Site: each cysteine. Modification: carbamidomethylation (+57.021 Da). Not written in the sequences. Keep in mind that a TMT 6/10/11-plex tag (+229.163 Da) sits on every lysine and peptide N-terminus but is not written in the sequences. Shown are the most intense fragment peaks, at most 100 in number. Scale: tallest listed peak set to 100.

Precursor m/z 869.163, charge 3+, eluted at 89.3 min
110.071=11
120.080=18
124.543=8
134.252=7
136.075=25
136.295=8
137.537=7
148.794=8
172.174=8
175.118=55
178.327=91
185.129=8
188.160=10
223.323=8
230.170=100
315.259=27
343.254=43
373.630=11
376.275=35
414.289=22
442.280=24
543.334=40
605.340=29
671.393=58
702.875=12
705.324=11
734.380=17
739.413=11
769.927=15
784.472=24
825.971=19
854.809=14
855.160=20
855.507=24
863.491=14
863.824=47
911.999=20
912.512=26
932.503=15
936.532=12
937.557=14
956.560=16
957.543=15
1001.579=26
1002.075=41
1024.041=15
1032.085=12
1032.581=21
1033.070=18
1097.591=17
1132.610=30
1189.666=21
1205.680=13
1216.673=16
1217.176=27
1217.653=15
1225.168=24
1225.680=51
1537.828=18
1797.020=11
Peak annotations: 175.118 y1, 442.280 y4, 605.340 y5, 734.380 y6, 1032.085 y16++, 343.254 b1, 414.289 b2, 543.334 b3, 671.393 b4, 784.472 b5, 855.507 b6, 956.560 b7, 315.259 a1, 863.491 precursor-NH3+++, 136.075 Imm-Y, 230.170 tag ion, 1032.581 y16++ 13C
Proposed sequence: LAEQIATLCATLKEYPAVR
Confidence in the match: 0.99
Modified residues: only the fixed ones
Theoretical neutral mass: 2604.4715 Da
Taxon: Homo sapiens
Residues whose order the peaks leave open: L8-K13, P16-V18

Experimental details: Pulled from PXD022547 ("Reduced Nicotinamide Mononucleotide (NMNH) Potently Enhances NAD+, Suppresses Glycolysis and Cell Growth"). Sample: Homo sapiens. enzyme=trypsin. Instrument used: Orbitrap Fusion Lumos. Fragmentation used: HCD.